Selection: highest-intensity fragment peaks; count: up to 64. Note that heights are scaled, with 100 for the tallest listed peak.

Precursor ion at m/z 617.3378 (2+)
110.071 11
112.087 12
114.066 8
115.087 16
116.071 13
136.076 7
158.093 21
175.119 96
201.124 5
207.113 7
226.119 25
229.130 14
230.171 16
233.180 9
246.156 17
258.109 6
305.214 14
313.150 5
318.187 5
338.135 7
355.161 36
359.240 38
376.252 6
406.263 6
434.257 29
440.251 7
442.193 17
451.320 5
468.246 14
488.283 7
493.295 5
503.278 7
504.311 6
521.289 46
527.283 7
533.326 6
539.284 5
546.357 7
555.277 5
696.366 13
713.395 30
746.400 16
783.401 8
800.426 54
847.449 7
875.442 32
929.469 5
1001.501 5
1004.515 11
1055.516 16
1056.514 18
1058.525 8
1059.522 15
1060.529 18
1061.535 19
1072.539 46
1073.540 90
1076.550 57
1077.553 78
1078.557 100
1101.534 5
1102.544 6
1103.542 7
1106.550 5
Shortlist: {"(+304.21)-ESPQEIAR": "99%"}
Modified residues: a TMTpro tag on the N-terminus | Formula: C46[13C]7H89N13[15N]2O18 | Calculated mass: 1232.6686 Da | Bonds covered: 6 of 7 | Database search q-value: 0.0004 | Protein match: Sorbitol dehydrogenase (SORD, Q00796) | Location: 227-234 | Order not shown by the fragments: P3-Q4
Peak identities:
110.071 11 none
112.087 12 R-NH3 immonium
114.066 8 none
115.087 16 none
116.071 13 none
136.076 7 none
158.093 21 y1-NH3
175.119 96 y1
201.124 5 none
207.113 7 none
226.119 25 none
229.130 14 y2-NH3
230.171 16 none
233.180 9 none
246.156 17 y2
258.109 6 none
305.214 14 tag ion
313.150 5 int. SPQ
318.187 5 none
338.135 7 none
355.161 36 int. PQE
359.240 38 y3
376.252 6 none
406.263 6 a1
434.257 29 b1
440.251 7 none
442.193 17 int. SPQE
451.320 5 none
468.246 14 int. PQEI
488.283 7 y4
493.295 5 a2
503.278 7 b2-H2O
504.311 6 none
521.289 46 b2
527.283 7 none
533.326 6 none
539.284 5 int. PQEIA
546.357 7 none
555.277 5 none
696.366 13 y6-NH3
713.395 30 y6
746.400 16 b4
783.401 8 y7-NH3
800.426 54 y7
847.449 7 a5
875.442 32 b5
929.469 5 none
1001.501 5 none
1004.515 11 none
1055.516 16 none
1056.514 18 none
1058.525 8 none
1059.522 15 none
1060.529 18 none
1061.535 19 none
1072.539 46 none
1073.540 90 none
1076.550 57 none
1077.553 78 none
1078.557 100 none
1101.534 5 none
1102.544 6 none
1103.542 7 none
1106.550 5 none

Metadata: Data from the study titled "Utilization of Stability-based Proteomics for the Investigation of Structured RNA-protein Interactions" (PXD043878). Sample origin: Homo sapiens. Sample details: strain: LNCaP; material: nuclear lysate. Digest: trypsin. Data were collected with HCD fragmentation on Orbitrap Exploris 480.